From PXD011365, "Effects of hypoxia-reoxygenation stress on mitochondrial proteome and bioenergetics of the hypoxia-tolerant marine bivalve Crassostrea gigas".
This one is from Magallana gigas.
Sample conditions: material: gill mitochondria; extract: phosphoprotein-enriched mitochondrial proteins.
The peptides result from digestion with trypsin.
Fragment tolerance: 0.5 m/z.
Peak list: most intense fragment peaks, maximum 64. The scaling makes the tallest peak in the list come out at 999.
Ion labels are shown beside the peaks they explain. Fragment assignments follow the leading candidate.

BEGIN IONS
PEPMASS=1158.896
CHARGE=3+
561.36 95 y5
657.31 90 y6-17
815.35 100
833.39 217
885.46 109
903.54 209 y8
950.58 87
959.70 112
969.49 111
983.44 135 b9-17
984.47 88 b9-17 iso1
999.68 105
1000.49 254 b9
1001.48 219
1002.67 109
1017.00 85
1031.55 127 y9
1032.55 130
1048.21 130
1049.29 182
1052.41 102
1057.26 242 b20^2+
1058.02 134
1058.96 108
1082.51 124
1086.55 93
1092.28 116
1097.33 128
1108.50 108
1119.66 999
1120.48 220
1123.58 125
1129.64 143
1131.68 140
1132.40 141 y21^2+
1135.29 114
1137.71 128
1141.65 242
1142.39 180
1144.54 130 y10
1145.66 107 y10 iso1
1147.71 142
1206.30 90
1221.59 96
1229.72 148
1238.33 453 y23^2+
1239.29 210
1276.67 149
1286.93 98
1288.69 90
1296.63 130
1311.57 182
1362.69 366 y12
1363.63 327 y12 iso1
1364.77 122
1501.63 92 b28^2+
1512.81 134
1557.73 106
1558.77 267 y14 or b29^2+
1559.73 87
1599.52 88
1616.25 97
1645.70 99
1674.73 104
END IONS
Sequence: QTRPTITSDPDAM[+15.9949]EQDGGPVSMLQTQISDIVK - more likely than not, 80%; alternatively QTRPTITSDPDAMEQDGGPVSM[+15.9949]LQTQISDIVK - less likely, 5%
Too few site-determining ions to place the modification firmly.